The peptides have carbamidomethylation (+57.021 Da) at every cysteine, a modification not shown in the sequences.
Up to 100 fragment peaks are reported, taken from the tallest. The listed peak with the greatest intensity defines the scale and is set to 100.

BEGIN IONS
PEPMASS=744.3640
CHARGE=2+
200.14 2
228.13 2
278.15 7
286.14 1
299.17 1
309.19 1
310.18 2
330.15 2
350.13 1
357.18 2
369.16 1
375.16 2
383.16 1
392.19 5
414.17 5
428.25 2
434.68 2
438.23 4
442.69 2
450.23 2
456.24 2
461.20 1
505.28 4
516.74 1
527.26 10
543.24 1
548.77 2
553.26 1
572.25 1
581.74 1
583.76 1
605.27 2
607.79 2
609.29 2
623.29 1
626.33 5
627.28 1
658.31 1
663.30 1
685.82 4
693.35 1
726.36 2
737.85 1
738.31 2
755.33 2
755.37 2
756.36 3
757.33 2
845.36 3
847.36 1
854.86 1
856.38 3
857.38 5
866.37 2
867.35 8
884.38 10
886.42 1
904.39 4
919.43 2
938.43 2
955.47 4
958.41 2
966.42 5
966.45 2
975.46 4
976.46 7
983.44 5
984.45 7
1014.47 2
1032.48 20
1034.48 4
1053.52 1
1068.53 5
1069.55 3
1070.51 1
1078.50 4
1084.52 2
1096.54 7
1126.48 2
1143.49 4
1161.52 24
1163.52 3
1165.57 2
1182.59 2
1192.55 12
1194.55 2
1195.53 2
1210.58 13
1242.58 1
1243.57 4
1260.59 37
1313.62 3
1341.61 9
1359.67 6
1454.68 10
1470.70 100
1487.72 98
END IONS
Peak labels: y2 +MK 278.15; y3 +N 392.19; y4 +L 505.28; y6 +E(+21.98)V 755.37; y8 +GY 975.46; y9 +G 1032.48; y9 2+ 516.74; y10 +E 1161.52; y11 +V 1260.59; y12 +V 1359.67; b2 +QV 228.13; b4 +VE 456.24; b8 884.38; b9 +V 983.44; b10 +L 1096.54; b11 +N 1210.58; b12 +M 1341.61; y3-NH3 375.16; y8-NH3 958.41; y9-H2O 1014.47; y10-H2O 1143.49; y10-H2O 2+ 572.25; y11-H2O 1242.58; y11-NH3 1243.57; b3-H2O 309.19; b3-NH3 310.18; b6-NH3 553.26; b8-H2O 866.37; b8-NH3 867.35; b9-NH3 966.42; b10-H2O 1078.50; b11-H2O 1192.55; a2 200.14; a8 856.38; a11 1182.59; a12 1313.62; p 1487.72; int VEG 286.14
Match: QVVEGGYEVLNMK plus a sodium ion in place of a proton (+21.982 Da), site not determined
Match probability: 90%
Protein: L-lactate dehydrogenase C chain (Ldhc, P00342); Location: 233-245

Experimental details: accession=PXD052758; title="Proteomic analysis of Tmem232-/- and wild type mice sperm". The origin of the sample is Mus musculus. The enzyme used for digestion was trypsin. Measured on timsTOF Pro. The peak lists were processed by MaxQuant, which moves fragments of known charge to their 1+ m/z.